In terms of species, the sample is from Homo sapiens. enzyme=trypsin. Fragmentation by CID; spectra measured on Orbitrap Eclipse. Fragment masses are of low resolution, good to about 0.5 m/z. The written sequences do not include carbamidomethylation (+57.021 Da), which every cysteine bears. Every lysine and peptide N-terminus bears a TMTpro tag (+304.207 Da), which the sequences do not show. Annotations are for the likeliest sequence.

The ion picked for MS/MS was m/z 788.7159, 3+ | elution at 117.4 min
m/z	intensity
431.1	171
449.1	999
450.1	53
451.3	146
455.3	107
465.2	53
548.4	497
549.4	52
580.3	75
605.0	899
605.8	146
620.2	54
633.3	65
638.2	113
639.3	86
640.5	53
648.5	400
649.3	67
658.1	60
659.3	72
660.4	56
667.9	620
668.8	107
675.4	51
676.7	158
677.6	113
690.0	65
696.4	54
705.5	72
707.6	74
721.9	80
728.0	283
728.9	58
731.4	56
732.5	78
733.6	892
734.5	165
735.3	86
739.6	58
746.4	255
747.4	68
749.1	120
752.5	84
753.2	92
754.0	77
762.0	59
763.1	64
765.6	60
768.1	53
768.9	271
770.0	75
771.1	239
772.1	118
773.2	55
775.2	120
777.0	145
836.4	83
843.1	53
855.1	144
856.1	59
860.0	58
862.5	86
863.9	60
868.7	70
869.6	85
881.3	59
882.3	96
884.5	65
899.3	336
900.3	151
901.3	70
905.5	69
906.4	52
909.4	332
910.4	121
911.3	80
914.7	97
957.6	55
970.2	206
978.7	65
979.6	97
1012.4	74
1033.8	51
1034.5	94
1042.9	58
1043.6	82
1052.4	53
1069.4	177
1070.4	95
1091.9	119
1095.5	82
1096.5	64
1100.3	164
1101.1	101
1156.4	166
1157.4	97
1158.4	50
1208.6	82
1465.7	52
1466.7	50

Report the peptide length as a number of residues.
A total of 17 residues.

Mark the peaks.
638.2 -> y5, 899.3 -> y7 +TC, 1012.4 -> y8 +L, 1069.4 -> y9 +G, 1156.4 -> y10 +S, 465.2 -> b1 +C, 633.3 -> b3 +PA, 746.4 -> b4 +L, 909.4 -> b5 +Y, 455.3 -> b5²⁺, 1095.5 -> b6 +W, 548.4 -> b6²⁺, 1208.6 -> b7 +L, 605.0 -> b7²⁺, 648.5 -> b8²⁺ +S, 676.7 -> b9²⁺ +G, 1465.7 -> b10 +L, 733.6 -> b10²⁺, 863.9 -> b12²⁺ +TC, 914.7 -> b13²⁺ +T, 1100.3 -> b16²⁺ +EQN, 620.2 -> y5-H2O, 881.3 -> y7-H2O, 1052.4 -> y9-NH3, 667.9 -> b9-H2O²⁺, 855.1 -> b12-H2O²⁺, 905.5 -> b13-H2O²⁺, 970.2 -> b14-H2O²⁺, 747.4 -> b4+i, 900.3 -> y7+i, 910.4 -> b5+i, 1070.4 -> y9+i, 1096.5 -> b6+i, 1157.4 -> y10+i, 1466.7 -> b10+i

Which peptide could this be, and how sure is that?
- CPALYWLSGLTCTEQNF | firm

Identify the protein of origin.
S-formylglutathione hydrolase (ESD, P10768), residues 45 to 61.

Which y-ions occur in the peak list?
y5, y7, y8, y9 and y10.